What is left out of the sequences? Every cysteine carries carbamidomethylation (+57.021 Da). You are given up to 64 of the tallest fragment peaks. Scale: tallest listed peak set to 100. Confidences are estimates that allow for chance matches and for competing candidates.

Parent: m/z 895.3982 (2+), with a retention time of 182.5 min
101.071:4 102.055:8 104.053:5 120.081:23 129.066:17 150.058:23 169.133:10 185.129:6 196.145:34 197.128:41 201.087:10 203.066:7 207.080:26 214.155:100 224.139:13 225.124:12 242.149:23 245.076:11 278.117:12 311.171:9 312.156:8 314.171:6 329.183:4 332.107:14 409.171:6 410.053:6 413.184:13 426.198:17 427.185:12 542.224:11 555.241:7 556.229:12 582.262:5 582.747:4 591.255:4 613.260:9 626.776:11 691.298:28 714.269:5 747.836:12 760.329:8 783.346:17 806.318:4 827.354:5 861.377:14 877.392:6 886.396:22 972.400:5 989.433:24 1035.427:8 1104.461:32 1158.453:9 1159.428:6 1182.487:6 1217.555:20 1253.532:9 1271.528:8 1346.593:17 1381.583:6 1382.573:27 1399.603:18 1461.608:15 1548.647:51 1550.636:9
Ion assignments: y1 +M at 150.058, y2 +G at 207.080, y3 +A at 278.117, y5 +E[+21.9819]L at 542.224, y6 +A at 613.260, y7 +F at 760.329, y8 +T at 861.377, y9 +Q at 989.433, y10 +D at 1104.461, y11 +L at 1217.555, y12 +E at 1346.593, y13 +D at 1461.608, y14 +S at 1548.647, b2 +QI at 242.149, b3 +S at 329.183, b12 at 1399.603, y9-NH3 at 972.400, b2-H2O at 224.139, b2-NH3 at 225.124, b3-H2O at 311.171, b3-NH3 at 312.156, b4-H2O at 426.198, b4-NH3 at 427.185, b5-H2O at 555.241, b5-NH3 at 556.229, b7-H2O at 783.346, b12-H2O at 1381.583, b12-NH3 at 1382.573, a1 at 101.071, a2 at 214.155, precursor-H2O++ at 886.396, internal AG at 129.066, internal LA at 185.129, internal SD at 203.066, internal DE at 245.076, internal SDE at 332.107, Imm-E at 102.055, Imm-M at 104.053, Imm-F at 120.081
Call: QISDELDQTFAELAGM plus a sodium ion in place of a proton (+21.982 Da), site not determined
Match probability: 0.90
Source protein: Tropomyosin (DPMN_114642, A0A9D4QRY0); Residues: 269-284

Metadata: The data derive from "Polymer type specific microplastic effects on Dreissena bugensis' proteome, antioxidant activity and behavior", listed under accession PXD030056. The sample was taken from Dreissena rostriformis bugensis. Conditions of this sample: material: digestive gland. Proteolysis was carried out with trypsin. These spectra were measured on Q Exactive HF-X.